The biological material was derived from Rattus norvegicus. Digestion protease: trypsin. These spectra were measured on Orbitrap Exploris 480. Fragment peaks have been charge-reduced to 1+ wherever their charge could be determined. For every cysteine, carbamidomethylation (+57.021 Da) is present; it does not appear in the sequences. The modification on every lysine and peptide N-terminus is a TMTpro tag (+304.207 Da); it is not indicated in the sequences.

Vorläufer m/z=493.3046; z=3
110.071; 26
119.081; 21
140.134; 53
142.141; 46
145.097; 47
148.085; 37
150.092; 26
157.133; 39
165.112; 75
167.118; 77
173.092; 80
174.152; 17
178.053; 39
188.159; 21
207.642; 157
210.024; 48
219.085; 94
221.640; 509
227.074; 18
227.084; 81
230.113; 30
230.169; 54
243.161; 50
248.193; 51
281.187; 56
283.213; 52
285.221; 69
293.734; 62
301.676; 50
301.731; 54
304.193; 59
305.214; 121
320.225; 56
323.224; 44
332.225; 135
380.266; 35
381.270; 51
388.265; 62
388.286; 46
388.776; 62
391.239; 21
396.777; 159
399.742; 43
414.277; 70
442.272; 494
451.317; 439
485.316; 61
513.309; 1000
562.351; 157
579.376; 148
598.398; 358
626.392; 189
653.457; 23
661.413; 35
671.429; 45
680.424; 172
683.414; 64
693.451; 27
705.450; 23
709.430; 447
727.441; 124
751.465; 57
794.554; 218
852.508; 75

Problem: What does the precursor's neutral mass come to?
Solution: 1476.892 Da. Working: subtract the proton mass 1.00728 from the m/z, then multiply by 3.

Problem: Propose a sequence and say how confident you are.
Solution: HALSSVQK
Assignment confidence: 0.90
Alternatives: n/a

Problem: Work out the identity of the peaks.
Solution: 513.309 [b2] | 221.640 [b1++] | 442.272 [b1] | 451.317 [y1] | 598.398 [a3] | 626.392 [b3] | 562.351 [y2-NH3] | 579.376 [y2] | 305.214 [cleaved tag] | 852.508 [y5] | 414.277 [a1] | 485.316 [a2] | 661.413 [y3-NH3] | 110.071 [immonium H]

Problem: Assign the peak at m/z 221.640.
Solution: Ion b1++ is the peak at m/z 221.640: the first residue (H), charge 2+.

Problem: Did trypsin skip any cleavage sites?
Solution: No missed sites.